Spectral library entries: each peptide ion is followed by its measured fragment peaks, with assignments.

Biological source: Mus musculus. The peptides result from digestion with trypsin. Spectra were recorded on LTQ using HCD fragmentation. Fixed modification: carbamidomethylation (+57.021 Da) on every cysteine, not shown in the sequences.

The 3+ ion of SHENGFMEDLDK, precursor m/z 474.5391
130.086(0.182) [y1-NH3+]
136.076(0.051)
147.113(0.343) [y1+]
175.119(0.089)
177.102(0.063)
188.074(0.050)
197.103(0.044) [a2+]
201.123(0.107) [int DL-CO]
203.118(0.044)
208.071(0.093)
225.098(0.470) [b2+]
226.118(0.105)
227.066(0.074) [int ED-H2O]
229.118(0.095) [int DL]
232.140(0.044)
233.095(0.103) [int ME-CO]
244.129(0.084) [y2-H2O+]
245.077(0.144) [int ED]
245.113(0.044) [y2-NH3+]
261.090(0.145) [int ME]
262.139(0.645) [y2+]
263.106(0.047) [b5++]
267.109(0.040) [int HE]
285.618(0.060)
305.124(0.154)
312.155(0.056)
313.637(0.113)
314.129(0.527)
322.643(0.169)
327.145(0.082)
336.130(0.062) [b3-H2O+]
340.149(0.057)
344.145(0.045) [int DLD]
354.140(0.213) [b3+]
375.223(0.412) [y3+]
376.117(0.328) [int MED]
438.173(0.060) [int HENG]
456.187(0.042)
461.207(0.064)
466.168(0.317)
468.183(0.077) [b4+]
490.250(0.518) [y4+]
497.209(0.060) [a5+]
507.194(0.138) [b5-H2O+]
508.177(0.100) [b5-NH3+]
525.205(1.000) [b5+]
550.259(0.046)
551.261(0.059)
569.292(0.044)
570.232(0.065)
601.282(0.364) [y5-H2O+]
604.229(0.077)
609.240(0.044)
619.293(0.893) [y5+]
626.268(0.049)
627.251(0.153)
637.234(0.051)
644.278(0.281) [a6+]
654.262(0.126) [b6-H2O+]
655.246(0.206) [b6-NH3+]
672.273(0.638) [b6+]
714.311(0.054)
750.333(0.967) [y6+]
803.311(0.065) [b7+]
Assignment confidence: 0.99

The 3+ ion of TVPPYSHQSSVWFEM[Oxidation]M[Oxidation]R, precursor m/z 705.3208
130.065(0.084)
132.081(0.052)
136.076(0.067) [imm Y]
159.092(0.457) [imm W]
173.128(1.000) [a2+]
175.119(0.084) [y1+]
201.123(0.204) [b2+]
300.150(0.074)
306.161(0.039)
341.155(0.045) [y5-CH4SO++]
341.669(0.050)
355.666(0.200)
373.154(0.057) [y5++]
390.177(0.057)
399.182(0.243)
405.191(0.089) [y3-CH4SO+]
424.688(0.214)
425.681(0.049)
433.693(0.489)
442.699(0.186)
445.208(0.061) [int PPYS]
457.678(0.094) [y6-NH3++]
466.193(0.063) [y6++]
469.190(0.096) [y3+]
469.229(0.049)
478.235(0.093)
483.227(0.200)
492.232(0.052)
534.234(0.197) [y4-CH4SO+]
554.271(0.059)
563.277(0.047)
564.254(0.047)
571.276(0.069)
582.267(0.195) [int PPYSH]
585.274(0.078)
598.232(0.290) [y4+]
617.305(0.098)
681.302(0.391) [y5-CH4SO+]
710.327(0.089) [int PPYSHQ]
745.300(0.485) [y5+]
797.356(0.048)
803.383(0.175)
844.894(0.054)
866.379(0.134)
867.381(0.466) [y6-CH4SO+]
876.894(0.118) [y14-CH4SO++]
884.391(0.142)
886.405(0.055)
893.420(0.352) [b8-NH3+]
908.893(0.092) [y14++]
925.419(0.433) [y15-CH4SO++]
931.380(0.392) [y6+]
955.462(0.063)
957.420(0.247) [y15++]
965.446(0.122)
983.458(0.355)
1030.451(0.043) [y7+]
1053.483(0.077) [y8-CH4SO+]
1076.513(0.042)
1117.483(0.049) [y8+]
1140.515(0.101) [y9-CH4SO+]
1169.535(0.092)
1204.516(0.046) [y9+]
1268.575(0.038) [y10-CH4SO+]
Assignment confidence: 0.99

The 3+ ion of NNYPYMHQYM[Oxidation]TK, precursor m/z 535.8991
130.086(0.105) [y1-NH3+]
136.075(0.933) [imm Y]
142.061(0.091)
147.043(0.059)
147.112(0.147) [y1+]
167.045(0.137)
170.056(0.064)
184.071(0.376)
195.040(0.230)
201.098(0.101) [a2+]
212.066(0.377) [b2-NH3+]
229.093(0.450) [b2+]
230.149(0.065) [y2-H2O+]
233.128(0.551) [int YP-CO]
233.164(0.068)
248.160(0.206) [y2+]
250.118(0.132)
261.123(0.449) [int YP]
266.124(0.057) [int HQ]
267.115(0.075)
269.106(0.070) [int MH]
271.071(0.103)
288.097(0.268)
299.061(0.237)
313.081(0.087)
313.117(0.078)
316.092(0.115)
330.107(0.203)
358.102(0.188)
375.129(0.113) [b3-NH3+]
380.191(0.073) [y6-CH4SO++]
385.150(0.054)
392.156(0.133) [b3+]
395.195(0.082) [y3+]
405.515(0.078) [y9+++]
412.191(0.324) [y6++]
415.035(0.081)
477.711(0.172) [y7++]
494.261(0.103) [y4-CH4SO+]
501.227(0.054)
527.244(0.129) [y8-CH4SO++]
529.221(0.060) [int PYMH]
558.258(0.235) [y4+]
559.242(0.323) [y8++]
560.230(0.053) [int YMHQ]
575.770(0.468) [y9-CH4SO++]
599.259(0.056) [y9-NH3++]
605.292(0.068)
607.769(1.000) [y9++]
622.318(0.104) [y5-CH4SO+]
657.288(0.069)
668.307(0.073) [y5-H2O+]
669.289(0.099) [y5-NH3+]
686.316(0.266) [y5+]
689.300(0.097) [y10++]
759.376(0.227) [y6-CH4SO+]
820.345(0.069) [int PYMHQY]
823.375(0.412) [y6+]
890.416(0.243) [y7-CH4SO+]
954.415(0.289) [y7+]
1053.481(0.157) [y8-CH4SO+]
1117.477(0.162) [y8+]
1150.538(0.062) [y9-CH4SO+]
1214.533(0.061) [y9+]
Assignment confidence: 0.99

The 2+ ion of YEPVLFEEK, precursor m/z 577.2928
130.086(0.043) [y1-NH3+]
136.076(1.000) [imm Y]
136.079(0.020)
147.044(0.019)
147.113(0.079) [y1+]
169.097(0.026)
169.133(0.447) [int PV-CO]
175.119(0.020)
197.128(0.311) [int PV]
199.180(0.139)
202.086(0.182)
216.134(0.020)
220.096(0.036)
227.175(0.038)
233.165(0.037) [int LF-CO]
234.145(0.072)
240.134(0.037)
247.107(0.039)
249.123(0.018) [int FE-CO]
256.129(0.027)
258.145(0.119) [y2-H2O+]
259.092(0.026) [int EE]
261.159(0.061) [int LF]
265.118(0.905) [a2+]
276.155(0.156) [y2+]
277.118(0.050) [int FE]
293.113(0.235) [b2+]
310.212(0.198) [int PVL]
355.069(0.057)
384.222(0.020)
387.187(0.120) [y3-H2O+]
390.202(0.061) [int LFE]
393.249(0.036)
402.234(0.221)
405.198(0.104) [y3+]
406.161(0.044) [int FEE]
421.244(0.032)
429.285(0.054)
431.239(0.314) [y7++]
457.280(0.077) [int PVLF]
473.240(0.018)
519.244(0.044) [int LFEE]
552.266(0.317) [y4+]
558.326(0.068)
586.322(0.120) [int PVLFE]
647.340(0.019) [y5-H2O+]
665.350(0.698) [y5+]
687.370(0.020)
705.393(0.021)
706.394(0.021)
715.365(0.076) [int PVLFEE]
733.374(0.024)
751.887(0.019)
764.418(0.295) [y6+]
797.377(0.020)
798.382(0.022)
843.461(0.030) [y7-H2O+]
861.471(0.917) [y7+]
962.532(0.021)
963.534(0.032)
972.502(0.033) [y8-H2O+]
990.517(0.019) [y8+]
1002.470(0.026)
1101.531(0.020)
Assignment confidence: 0.99

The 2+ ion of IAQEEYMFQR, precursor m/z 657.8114
136.076(0.183) [imm Y]
147.113(0.038)
157.133(0.244) [a2+]
158.092(0.029) [y1-NH3+]
173.128(0.039)
175.119(0.271) [y1+]
183.076(0.068)
185.128(0.214) [b2+]
195.076(0.040)
199.180(0.032)
200.103(0.162) [int AQ]
201.123(0.038)
212.103(0.055)
213.087(0.039)
221.128(0.065)
230.113(0.046) [int QE-CO]
240.097(0.083) [int QE-H2O]
241.081(0.122) [int EE-H2O]
244.092(0.057)
244.165(0.052)
249.123(0.036)
258.108(0.121) [int QE]
259.092(0.038) [int EE]
276.134(0.030) [int FQ]
286.150(0.076) [y2-NH3+]
293.113(0.033) [int EY]
303.177(0.166) [y2+]
311.135(0.030) [int AQE-H2O]
313.186(0.108) [b3+]
329.145(0.071) [int AQE]
369.140(0.038) [int QEE-H2O]
370.124(0.107)
387.150(0.062) [int QEE]
422.155(0.028) [int EEY]
433.219(0.076) [y3-NH3+]
450.245(0.417) [y3+]
458.188(0.038) [int AQEE]
505.193(0.042)
515.177(0.033)
533.187(0.097)
547.738(0.039)
556.745(0.481) [y8-H2O++]
564.259(0.031) [y4-NH3+]
581.286(0.460) [y4+]
583.750(0.043)
694.868(0.052)
725.367(0.032)
727.320(0.046) [y5-NH3+]
744.349(0.720) [y5+]
772.429(0.028)
838.453(0.031)
855.380(0.068) [y6-H2O+]
873.391(0.692) [y6+]
959.515(0.028)
968.418(0.048)
984.424(0.084) [y7-H2O+]
986.563(0.045)
1002.434(1.000) [y7+]
1024.554(0.030)
1112.479(0.090) [y8-H2O+]
1113.466(0.263) [y8-NH3+]
1130.492(0.403) [y8+]
1166.490(0.044)
1201.529(0.387) [y9+]
Assignment confidence: 0.99